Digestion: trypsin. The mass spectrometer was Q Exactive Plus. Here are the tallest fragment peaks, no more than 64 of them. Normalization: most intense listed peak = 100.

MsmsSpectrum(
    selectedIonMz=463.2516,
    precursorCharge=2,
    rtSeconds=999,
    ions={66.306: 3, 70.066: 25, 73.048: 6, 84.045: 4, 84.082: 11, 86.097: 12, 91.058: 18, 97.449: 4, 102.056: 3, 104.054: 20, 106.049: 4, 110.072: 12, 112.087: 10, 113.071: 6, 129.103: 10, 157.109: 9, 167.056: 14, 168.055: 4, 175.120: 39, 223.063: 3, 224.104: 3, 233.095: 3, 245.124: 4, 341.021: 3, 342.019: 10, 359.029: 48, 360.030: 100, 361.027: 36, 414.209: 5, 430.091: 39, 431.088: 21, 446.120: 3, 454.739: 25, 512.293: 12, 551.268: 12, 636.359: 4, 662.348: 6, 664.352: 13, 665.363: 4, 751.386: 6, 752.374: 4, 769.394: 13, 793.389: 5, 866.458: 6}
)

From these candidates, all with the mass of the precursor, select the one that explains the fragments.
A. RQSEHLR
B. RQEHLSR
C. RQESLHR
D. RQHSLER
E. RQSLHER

Answer: B

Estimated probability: 99%
Peak assignments: 175.120 = y1 | 512.293 = y4 | 769.394 = y6 | 414.209 = b3 | 551.268 = b4 | 664.352 = b5 | 751.386 = b6 | 157.109 = y1-H2O | 245.124 = y2-NH3 | 752.374 = y6-NH3 | 636.359 = a5 | 454.739 = precursor-NH3++ | 84.045 = immonium E-H2O | 86.097 = immonium L/I | 102.056 = immonium E | 110.072 = immonium H | 112.087 = immonium R-NH3